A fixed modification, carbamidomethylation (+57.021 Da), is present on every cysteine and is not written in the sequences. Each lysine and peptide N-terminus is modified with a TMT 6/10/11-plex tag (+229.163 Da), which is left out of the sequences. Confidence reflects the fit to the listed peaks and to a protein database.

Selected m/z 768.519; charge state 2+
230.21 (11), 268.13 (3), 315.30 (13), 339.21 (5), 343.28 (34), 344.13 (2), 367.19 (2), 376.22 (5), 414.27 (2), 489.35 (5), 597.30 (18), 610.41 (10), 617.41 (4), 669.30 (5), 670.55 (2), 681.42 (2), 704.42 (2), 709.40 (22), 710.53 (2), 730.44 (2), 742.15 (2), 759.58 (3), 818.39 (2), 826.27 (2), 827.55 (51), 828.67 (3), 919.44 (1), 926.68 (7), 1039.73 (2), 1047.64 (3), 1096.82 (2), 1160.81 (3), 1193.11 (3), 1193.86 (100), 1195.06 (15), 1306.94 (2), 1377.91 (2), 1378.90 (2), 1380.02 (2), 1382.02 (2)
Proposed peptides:
1. IPGLVPLQLK (high)
Modifications: only the fixed ones
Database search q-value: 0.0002
From protein: DENN (AEX-3) domain (PAPYR_1368, A0ABQ8UUY3)
Protein positions: 1586-1595
Marked peaks:
m/z 315.30: a1+
m/z 343.28: b1+
m/z 376.22: y1+
m/z 489.35: y2+
m/z 597.30: y9++
m/z 610.41: b4+
m/z 617.41: y3+
m/z 709.40: b5+
m/z 710.53: b5+ M+1
m/z 730.44: y4+
m/z 759.58: precursor-H2O++
m/z 827.55: y5+
m/z 828.67: y5+ M+1
m/z 926.68: y6+
m/z 1047.64: b8+
m/z 1096.82: y8+
m/z 1160.81: b9+
m/z 1193.86: y9+
m/z 1195.06: y9+ M+1

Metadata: Sample organism: Paratrimastix pyriformis. Recorded for this sample: material: cells; tmt channels: differential centrifugation subcellular fractions (LOPIT). Protease for the digest: trypsin. Tandem mass spectra were obtained on Orbitrap Fusion by means of CID fragmentation. Fragment tolerance: 0.5 m/z.